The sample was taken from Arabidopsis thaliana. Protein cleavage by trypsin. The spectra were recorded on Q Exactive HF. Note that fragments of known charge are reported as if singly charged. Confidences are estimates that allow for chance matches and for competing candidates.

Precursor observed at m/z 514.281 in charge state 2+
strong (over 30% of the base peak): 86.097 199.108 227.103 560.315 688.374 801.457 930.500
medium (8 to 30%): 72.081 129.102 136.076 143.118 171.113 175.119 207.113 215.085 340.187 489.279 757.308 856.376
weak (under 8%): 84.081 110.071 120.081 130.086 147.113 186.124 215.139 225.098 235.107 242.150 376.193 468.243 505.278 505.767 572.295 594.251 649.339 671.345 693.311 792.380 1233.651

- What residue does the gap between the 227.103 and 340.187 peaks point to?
  A difference of 113.084 is observed; it matches leucine or isoleucine (L/I), residue mass 113.084.

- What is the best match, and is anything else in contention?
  {"PEIQALNSR": 0.99}

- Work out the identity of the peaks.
  y1 = 175.119, y3 = 376.193, y4 = 489.279, y5 = 560.315, y6 = 688.374, y7 = 801.457, y8 = 930.500, b2 = 227.103, b3 = 340.187, b4 = 468.243, y6-NH3 = 671.345, a2 = 199.108, prec-H2O++ = 505.278, prec-NH3++ = 505.767, IQ internal = 242.150, imm(L/I) = 86.097

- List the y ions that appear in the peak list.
  y1, y3, y4, y5, y6, y7 and y8.